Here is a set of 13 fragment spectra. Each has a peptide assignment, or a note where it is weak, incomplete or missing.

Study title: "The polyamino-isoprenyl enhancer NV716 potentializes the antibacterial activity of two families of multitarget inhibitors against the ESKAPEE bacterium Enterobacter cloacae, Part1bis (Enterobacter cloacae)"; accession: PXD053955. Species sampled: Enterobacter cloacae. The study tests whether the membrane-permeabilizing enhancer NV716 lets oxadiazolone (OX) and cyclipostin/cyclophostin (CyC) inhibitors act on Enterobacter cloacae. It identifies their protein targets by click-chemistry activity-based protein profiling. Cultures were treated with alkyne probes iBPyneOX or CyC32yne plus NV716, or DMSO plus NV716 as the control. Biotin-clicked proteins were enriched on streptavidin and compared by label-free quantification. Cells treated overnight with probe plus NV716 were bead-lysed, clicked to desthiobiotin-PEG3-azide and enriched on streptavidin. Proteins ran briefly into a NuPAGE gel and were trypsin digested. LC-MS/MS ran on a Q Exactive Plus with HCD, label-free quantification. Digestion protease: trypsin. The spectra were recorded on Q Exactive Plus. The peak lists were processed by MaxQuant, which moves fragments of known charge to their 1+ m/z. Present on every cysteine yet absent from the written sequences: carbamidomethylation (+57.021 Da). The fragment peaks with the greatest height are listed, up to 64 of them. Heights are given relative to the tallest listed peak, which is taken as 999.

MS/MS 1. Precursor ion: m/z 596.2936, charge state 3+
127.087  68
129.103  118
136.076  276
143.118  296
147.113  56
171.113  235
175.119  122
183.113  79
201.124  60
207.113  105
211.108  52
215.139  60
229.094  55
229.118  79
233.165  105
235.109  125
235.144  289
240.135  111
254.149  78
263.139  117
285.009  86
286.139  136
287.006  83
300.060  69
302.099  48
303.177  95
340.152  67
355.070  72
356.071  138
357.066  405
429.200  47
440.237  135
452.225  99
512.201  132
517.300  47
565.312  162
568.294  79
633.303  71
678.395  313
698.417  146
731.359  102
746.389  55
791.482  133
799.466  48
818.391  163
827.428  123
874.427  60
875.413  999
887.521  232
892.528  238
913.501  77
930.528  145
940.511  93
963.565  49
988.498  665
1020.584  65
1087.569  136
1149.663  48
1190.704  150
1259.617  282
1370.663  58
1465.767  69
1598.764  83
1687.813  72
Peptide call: VAS[+27.9949]LEGDVLGSYQHGAR
Estimated confidence: moderate
Runners-up: [+27.9949]-VASLEGDVLGSYQHGAR, very low
The site of the modification is ambiguous.
Marked peaks, taking the likeliest candidate:
175.119	y1
303.177	y3
440.237	y4
568.294	y5
731.359	y6
818.391	y7
875.413	y8
988.498	y9
1087.569	y10
1259.617	y12
1687.813	y16
171.113	b2
286.139	b3
1598.764	y15-H2O
143.118	a2
201.124	int S[+27.9949]L-CO
211.108	int S[+27.9949]L-H2O
229.118	int S[+27.9949]L
302.099	int EGD
429.200	int AS[+27.9949]LE
136.076	Y immonium

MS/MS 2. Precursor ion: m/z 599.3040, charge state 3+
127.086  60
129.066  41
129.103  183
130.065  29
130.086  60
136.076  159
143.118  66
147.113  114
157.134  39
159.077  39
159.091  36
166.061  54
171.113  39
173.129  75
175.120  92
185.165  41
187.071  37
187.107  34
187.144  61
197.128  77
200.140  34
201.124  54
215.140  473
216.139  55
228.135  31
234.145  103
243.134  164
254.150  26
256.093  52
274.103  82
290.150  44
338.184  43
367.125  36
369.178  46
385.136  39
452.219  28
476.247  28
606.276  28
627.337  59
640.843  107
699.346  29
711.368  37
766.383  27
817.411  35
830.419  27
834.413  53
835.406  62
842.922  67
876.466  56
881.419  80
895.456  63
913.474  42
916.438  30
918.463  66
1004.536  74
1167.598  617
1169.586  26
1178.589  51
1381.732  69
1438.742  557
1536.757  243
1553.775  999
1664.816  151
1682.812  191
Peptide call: LEN[+0.9840]GTIYQRPFGGQSK
Estimated confidence: high
Runners-up: n/a
Marked peaks:
147.113	y1
234.145	y2
476.247	y5
876.466	y8
1004.536	y9
1167.598	y10
640.843	y11²⁺
1381.732	y12
1438.742	y13
1553.775	y14
1682.812	y15
243.134	b2
129.103	y1-H2O
130.086	y1-NH3
216.139	y2-H2O
711.368	y13-NH3²⁺
1536.757	y14-NH3
1664.816	y15-H2O
215.140	a2
159.077	int GT
256.093	int N[+0.9840]GT-H2O
274.103	int N[+0.9840]GT
136.076	Y immonium

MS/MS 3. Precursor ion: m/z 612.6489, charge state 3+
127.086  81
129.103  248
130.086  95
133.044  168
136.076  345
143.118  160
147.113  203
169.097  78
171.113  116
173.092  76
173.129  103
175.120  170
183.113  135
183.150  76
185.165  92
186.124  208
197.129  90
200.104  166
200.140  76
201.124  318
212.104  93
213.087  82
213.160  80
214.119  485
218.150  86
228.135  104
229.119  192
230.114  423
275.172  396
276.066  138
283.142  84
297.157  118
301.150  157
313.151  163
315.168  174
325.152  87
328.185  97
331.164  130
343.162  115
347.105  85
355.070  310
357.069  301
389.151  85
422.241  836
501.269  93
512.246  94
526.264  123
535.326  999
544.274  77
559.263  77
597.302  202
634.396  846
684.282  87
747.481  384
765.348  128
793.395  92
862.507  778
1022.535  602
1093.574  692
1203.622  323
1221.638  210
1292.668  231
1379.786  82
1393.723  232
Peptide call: [+43.0058]-AVTQTAQACDLVIFGAK
Estimated confidence: low
Runners-up: n/a
Marked peaks:
147.113	y1
218.150	y2
275.172	y3
422.241	y4
535.326	y5
634.396	y6
747.481	y7
862.507	y8
1022.535	y9
1093.574	y10
1221.638	y11
1292.668	y12
1393.723	y13
214.119	b2
315.168	b3
544.274	b5
129.103	y1-H2O
130.086	y1-NH3
200.140	y2-H2O
201.124	y2-NH3
1203.622	y11-H2O
297.157	b3-H2O
526.264	b5-H2O
597.302	b6-H2O
186.124	a2
173.092	int TA
185.165	int LV-CO
200.104	int AQ
212.104	int TQ-H2O
213.160	int LV
229.119	int DL
230.114	int TQ
276.066	int CD
283.142	int QTA-H2O
301.150	int QTA
313.151	int TQT-H2O
328.185	int DLV
331.164	int TQT
347.105	int ACD
389.151	int CDL
133.044	C(cam) immonium

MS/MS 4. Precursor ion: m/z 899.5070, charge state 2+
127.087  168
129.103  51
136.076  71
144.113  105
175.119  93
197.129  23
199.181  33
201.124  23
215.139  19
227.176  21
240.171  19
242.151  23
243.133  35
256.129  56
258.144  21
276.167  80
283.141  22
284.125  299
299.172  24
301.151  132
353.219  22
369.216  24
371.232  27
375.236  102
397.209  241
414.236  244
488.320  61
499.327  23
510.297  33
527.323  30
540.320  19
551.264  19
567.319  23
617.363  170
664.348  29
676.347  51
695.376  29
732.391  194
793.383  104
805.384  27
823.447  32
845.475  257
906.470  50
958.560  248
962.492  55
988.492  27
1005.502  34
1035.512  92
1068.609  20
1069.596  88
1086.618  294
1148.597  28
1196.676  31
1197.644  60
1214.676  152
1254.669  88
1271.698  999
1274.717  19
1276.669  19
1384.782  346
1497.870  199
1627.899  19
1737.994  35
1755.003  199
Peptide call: K[+43.0058]ELLGQQLLDEIVTR
Estimated confidence: moderate
Runners-up: [+43.0058]-KELLGQQLLDEIVTR, very low
The site of the modification is ambiguous.
Marked peaks, taking the likeliest candidate:
175.119	y1
276.167	y2
375.236	y3
488.320	y4
617.363	y5
732.391	y6
845.475	y7
958.560	y8
1086.618	y9
1214.676	y10
1271.698	y11
1384.782	y12
1497.870	y13
301.151	b2
414.236	b3
527.323	b4
1068.609	y9-H2O
1069.596	y9-NH3
1196.676	y10-H2O
1197.644	y10-NH3
1254.669	y11-NH3
283.141	b2-H2O
284.125	b2-NH3
397.209	b3-NH3
510.297	b4-NH3
567.319	b5-NH3
695.376	b6-NH3
144.113	a1
499.327	a4
199.181	int LL-CO
201.124	int VT
215.139	int EL-CO
227.176	int LL
242.151	int QL
243.133	int EL
299.172	int LGQ

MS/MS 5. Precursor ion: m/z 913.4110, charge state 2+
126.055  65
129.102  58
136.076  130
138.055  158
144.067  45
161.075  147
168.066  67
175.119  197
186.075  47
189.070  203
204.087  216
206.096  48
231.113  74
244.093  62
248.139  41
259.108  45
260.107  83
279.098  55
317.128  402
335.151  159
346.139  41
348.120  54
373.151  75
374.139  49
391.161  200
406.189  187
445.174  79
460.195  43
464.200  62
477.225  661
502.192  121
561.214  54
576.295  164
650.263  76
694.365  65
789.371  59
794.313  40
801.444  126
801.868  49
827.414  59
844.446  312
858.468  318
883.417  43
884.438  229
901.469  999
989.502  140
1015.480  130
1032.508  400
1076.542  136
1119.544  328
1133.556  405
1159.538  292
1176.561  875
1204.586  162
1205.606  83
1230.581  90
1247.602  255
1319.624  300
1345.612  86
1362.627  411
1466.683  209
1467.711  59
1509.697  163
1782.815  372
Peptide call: GMQFDAGSMGPK[+43.0058]VAACR
Estimated confidence: high
Runners-up: n/a
Marked peaks:
175.119	y1
335.151	y2
406.189	y3
477.225	y4
576.295	y5
844.446	y7
901.469	y8
1032.508	y9
1119.544	y10
1176.561	y11
1247.602	y12
1362.627	y13
1509.697	y14
189.070	b2
317.128	b3
464.200	b4
650.263	b6
794.313	b8
460.195	y4-NH3
827.414	y7-NH3
884.438	y8-NH3
1015.480	y9-NH3
1159.538	y11-NH3
1230.581	y12-NH3
1345.612	y13-NH3
561.214	b5-H2O
161.075	a2
244.093	int DAG
260.107	int MQ
373.151	int SMGP
391.161	int QFD

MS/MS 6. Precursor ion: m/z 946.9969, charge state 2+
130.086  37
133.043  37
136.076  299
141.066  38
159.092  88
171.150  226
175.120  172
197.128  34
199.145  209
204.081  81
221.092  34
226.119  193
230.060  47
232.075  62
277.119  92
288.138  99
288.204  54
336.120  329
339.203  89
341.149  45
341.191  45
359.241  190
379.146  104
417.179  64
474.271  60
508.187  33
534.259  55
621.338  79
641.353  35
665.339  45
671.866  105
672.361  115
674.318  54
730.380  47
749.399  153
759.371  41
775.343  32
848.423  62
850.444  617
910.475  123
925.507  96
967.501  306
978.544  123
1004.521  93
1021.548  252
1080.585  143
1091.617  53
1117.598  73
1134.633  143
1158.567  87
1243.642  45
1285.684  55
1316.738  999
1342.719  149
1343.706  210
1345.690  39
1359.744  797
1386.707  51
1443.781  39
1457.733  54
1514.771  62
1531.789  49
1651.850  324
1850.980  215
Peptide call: VVYGDPQLK[+43.0058]TQFDAIR
Estimated confidence: high
Runners-up: n/a
Marked peaks:
175.120	y1
288.204	y2
359.241	y3
474.271	y4
621.338	y5
749.399	y6
850.444	y7
1021.548	y8
1134.633	y9
1359.744	y11
1531.789	y13
199.145	b2
534.259	b5
759.371	b7
1004.521	y8-NH3
1117.598	y9-NH3
1342.719	y11-NH3
671.866	y11-NH3²⁺
1457.733	y12-NH3
1514.771	y13-NH3
171.150	a2
221.092	int YG
226.119	int PQ
336.120	int YGD
339.203	int PQL
341.149	int DPQ
136.076	Y immonium
672.361	y11-NH3²⁺ M+1
1343.706	y11-NH3 M+1

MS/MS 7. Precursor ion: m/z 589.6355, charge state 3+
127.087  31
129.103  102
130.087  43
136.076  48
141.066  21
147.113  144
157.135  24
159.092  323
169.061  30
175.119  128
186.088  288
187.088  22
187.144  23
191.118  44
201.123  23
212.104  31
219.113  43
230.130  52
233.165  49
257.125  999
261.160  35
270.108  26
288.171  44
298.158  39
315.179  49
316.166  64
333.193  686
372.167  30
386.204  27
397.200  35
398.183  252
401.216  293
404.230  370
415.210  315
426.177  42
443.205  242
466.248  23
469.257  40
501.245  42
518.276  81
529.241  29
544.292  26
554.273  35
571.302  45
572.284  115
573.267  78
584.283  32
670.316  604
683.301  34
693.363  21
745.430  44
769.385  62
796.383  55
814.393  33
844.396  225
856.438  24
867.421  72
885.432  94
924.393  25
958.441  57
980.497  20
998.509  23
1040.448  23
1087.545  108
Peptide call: N[+0.9840]DLQGATLAIVPGDPER
Estimated confidence: very high
Runners-up: n/a
Marked peaks:
175.119	y1
401.216	y3
573.267	y5
670.316	y6
769.385	y7
814.393	b8
885.432	b9
998.509	b10
683.301	b7-H2O
796.383	b8-H2O
867.421	b9-H2O
980.497	b10-H2O
257.125	int QGA
270.108	int PGD

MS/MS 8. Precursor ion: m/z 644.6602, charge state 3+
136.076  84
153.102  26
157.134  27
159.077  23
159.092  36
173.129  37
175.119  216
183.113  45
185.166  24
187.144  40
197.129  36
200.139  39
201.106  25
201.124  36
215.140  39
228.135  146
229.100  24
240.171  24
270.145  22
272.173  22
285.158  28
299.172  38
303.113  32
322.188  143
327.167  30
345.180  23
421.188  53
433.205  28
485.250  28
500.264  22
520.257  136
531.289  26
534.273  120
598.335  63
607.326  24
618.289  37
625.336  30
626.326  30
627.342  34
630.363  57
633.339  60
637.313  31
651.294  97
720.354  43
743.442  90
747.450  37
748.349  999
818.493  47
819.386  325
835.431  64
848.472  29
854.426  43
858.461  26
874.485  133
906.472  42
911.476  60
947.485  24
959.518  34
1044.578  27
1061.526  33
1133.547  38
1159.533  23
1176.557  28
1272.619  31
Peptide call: GGLAGSTVLDAK[+43.0058]APMVMDR
Estimated confidence: high
Runners-up: n/a
Marked peaks:
175.119	y1
421.188	y3
520.257	y4
651.294	y5
748.349	y6
819.386	y7
1061.526	y9
1176.557	y10
228.135	b3
299.172	b4
1159.533	y10-NH3
1272.619	y11-NH3
625.336	b8-H2O
200.139	a3
173.129	int TV-CO
183.113	int TV-H2O
201.106	int PM-CO
201.124	int TV
229.100	int PM
345.180	int GSTV

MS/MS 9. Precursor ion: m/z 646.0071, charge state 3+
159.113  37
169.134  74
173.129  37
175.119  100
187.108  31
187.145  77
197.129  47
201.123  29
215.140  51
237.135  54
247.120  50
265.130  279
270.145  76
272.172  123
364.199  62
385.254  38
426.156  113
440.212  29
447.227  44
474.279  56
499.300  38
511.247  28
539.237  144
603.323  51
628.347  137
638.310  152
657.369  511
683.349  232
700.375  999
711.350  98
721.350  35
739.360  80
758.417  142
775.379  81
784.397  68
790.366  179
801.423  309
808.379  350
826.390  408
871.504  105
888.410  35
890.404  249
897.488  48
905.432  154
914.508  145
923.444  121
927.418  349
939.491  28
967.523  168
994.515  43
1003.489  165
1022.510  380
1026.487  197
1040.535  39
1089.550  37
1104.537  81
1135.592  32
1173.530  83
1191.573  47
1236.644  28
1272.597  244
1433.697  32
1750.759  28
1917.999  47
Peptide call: CQHIVTSPVLTPEQK[+43.0058]R
Estimated confidence: high
Runners-up: n/a
Marked peaks:
175.119	y1
474.279	y3
603.323	y4
700.375	y5
801.423	y6
914.508	y7
426.156	b3
539.237	b4
638.310	b5
739.360	b6
826.390	b7
923.444	b8
1022.510	b9
1135.592	b10
1236.644	b11
683.349	y5-NH3
784.397	y6-NH3
897.488	y7-NH3
721.350	b6-H2O
808.379	b7-H2O
905.432	b8-H2O
511.247	a4
994.515	a9
169.134	int PV-CO
173.129	int VT-CO
187.145	int LT-CO
197.129	int PV
201.123	int VT
215.140	int LT

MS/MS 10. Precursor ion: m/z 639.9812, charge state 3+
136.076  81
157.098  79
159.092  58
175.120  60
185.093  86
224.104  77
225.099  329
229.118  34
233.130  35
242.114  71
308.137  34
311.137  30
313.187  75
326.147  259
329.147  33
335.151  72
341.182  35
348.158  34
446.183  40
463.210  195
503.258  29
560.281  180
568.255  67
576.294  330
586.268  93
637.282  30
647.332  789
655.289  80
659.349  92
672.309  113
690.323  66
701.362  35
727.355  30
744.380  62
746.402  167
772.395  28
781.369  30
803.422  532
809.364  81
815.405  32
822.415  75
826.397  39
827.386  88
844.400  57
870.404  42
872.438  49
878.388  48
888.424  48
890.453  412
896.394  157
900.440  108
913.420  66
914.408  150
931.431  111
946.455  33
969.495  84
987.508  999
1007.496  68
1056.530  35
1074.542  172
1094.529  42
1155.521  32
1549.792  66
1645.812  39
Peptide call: none found

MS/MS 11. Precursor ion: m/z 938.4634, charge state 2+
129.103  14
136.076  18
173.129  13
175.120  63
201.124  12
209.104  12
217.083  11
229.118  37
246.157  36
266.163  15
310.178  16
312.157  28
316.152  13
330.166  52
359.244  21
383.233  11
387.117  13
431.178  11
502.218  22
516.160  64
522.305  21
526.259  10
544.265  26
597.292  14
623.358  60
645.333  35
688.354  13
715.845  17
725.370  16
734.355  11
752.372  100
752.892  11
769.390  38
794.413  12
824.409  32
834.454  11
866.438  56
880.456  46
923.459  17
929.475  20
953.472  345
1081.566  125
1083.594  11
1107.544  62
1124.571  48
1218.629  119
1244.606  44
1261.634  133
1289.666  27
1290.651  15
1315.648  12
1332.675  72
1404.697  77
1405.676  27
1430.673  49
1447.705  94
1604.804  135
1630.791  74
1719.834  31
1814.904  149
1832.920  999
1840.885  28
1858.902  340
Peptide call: IDTVDAHK[+43.0058]SNETYLAR
Estimated confidence: high
Runners-up: n/a
Marked peaks:
175.120	y1
246.157	y2
359.244	y3
522.305	y4
623.358	y5
866.438	y7
953.472	y8
1261.634	y10
1332.675	y11
1447.705	y12
824.409	y14²⁺
229.118	b2
330.166	b3
544.265	b5
752.372	b7
923.459	b8
1630.791	b14
1244.606	y10-NH3
1315.648	y11-NH3
1430.673	y12-NH3
715.845	y12-NH3²⁺
312.157	b3-H2O
526.259	b5-H2O
597.292	b6-H2O
734.355	b7-H2O
201.124	a2
929.475	parent-H2O²⁺
316.152	int DTV
431.178	int DTVD
136.076	Y immonium

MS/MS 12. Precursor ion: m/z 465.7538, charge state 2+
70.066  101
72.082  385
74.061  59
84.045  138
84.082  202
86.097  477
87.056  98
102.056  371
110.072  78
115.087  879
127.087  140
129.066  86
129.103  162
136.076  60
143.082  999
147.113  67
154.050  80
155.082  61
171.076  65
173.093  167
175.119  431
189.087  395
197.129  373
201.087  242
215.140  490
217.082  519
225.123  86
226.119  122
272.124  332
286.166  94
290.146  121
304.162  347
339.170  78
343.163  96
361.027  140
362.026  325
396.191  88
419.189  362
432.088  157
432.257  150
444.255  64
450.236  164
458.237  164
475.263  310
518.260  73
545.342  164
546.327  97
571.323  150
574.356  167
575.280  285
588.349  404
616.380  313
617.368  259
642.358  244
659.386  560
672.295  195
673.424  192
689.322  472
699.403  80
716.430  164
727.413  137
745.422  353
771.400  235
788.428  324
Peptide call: AAEALK[+43.0058]ER
Estimated confidence: high
Runners-up: n/a
Marked peaks:
175.119	y1
304.162	y2
475.263	y3
588.349	y4
659.386	y5
788.428	y6
143.082	b2
272.124	b3
343.163	b4
458.237	y3-NH3
571.323	y4-NH3
286.166	y4-NH3²⁺
642.358	y5-NH3
771.400	y6-NH3
115.087	a2
84.045	E-H2O immonium
86.097	L/I immonium
102.056	E immonium

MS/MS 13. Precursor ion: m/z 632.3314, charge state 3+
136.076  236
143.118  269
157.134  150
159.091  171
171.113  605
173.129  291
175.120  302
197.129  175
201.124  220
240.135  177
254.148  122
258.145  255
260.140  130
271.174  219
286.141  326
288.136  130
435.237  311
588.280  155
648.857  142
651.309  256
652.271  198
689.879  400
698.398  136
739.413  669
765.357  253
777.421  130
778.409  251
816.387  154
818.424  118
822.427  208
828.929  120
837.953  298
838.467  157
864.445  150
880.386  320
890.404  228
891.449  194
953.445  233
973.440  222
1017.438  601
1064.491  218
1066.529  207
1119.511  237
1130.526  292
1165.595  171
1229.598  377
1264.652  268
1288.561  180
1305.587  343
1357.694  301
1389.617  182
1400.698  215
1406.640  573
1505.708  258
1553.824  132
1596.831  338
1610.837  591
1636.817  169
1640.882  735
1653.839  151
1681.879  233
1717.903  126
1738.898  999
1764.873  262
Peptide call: IGAGPVK[+43.0058]VIHDISEM[+15.9949]NR
Estimated confidence: moderate
Runners-up: n/a
Marked peaks:
175.120	y1
652.271	y5
765.357	y6
880.386	y7
1017.438	y8
1130.526	y9
1229.598	y10
1400.698	y11
1596.831	y13
1653.839	y14
891.449	y16²⁺
171.113	b2
588.280	y5-CH4SO
816.387	y7-CH4SO
953.445	y8-CH4SO
1066.529	y9-CH4SO
1165.595	y10-CH4SO
1636.817	y14-NH3
818.424	y14-H2O²⁺
1717.903	y16-CH4SO
1764.873	y16-NH3
143.118	a2
254.148	int GPV